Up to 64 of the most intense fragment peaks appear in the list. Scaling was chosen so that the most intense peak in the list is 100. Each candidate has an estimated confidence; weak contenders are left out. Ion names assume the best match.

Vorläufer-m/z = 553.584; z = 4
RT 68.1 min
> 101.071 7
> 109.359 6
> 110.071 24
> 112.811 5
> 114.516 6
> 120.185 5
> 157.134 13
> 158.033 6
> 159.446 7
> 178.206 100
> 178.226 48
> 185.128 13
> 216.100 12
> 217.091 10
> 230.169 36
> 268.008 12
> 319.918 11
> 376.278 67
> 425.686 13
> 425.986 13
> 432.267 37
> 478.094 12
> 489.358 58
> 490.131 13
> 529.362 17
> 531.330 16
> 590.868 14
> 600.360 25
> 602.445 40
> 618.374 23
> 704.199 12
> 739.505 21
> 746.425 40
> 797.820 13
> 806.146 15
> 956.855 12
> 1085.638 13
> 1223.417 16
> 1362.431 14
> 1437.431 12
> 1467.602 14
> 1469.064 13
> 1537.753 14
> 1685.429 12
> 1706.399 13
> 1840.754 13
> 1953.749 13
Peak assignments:
- 376.278: y1
- 489.358: y2
- 602.445: y3
- 739.505: y4
- 590.868: y8²⁺
- 432.267: b2
- 531.330: b3
- 618.374: b4
- 746.425: b5
- 600.360: b4-H2O
- 101.071: imm. Q
- 110.071: imm. H
- 230.169: cleaved tag
Proposed sequence: [TMT6plex]-TTVSQITAIEAQHLLK[TMT6plex]
Match confidence: very high, 99%
Modified residues: a TMT 6/10/11-plex tag on the N-terminus and a TMT 6/10/11-plex tag on K16 | Chemical formula: C93[13C]8H173N23[15N]2O29 | Explained intensity: 44% | Bond coverage: 9 of 15 | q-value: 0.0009 | Protein's organism: Mus musculus | Measured neutral mass: 2210.307 Da | Specificity: one end was not made by the enzyme | Order taken from the database: T1-T2, I6-A8, I9-Q12

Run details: Origin (species): Mus musculus. Sample details: run type: fraction series; material: tibialis anterior muscle. Proteins were subjected to digestion with trypsin. MS/MS on LTQ Orbitrap Elite, fragmentation by HCD.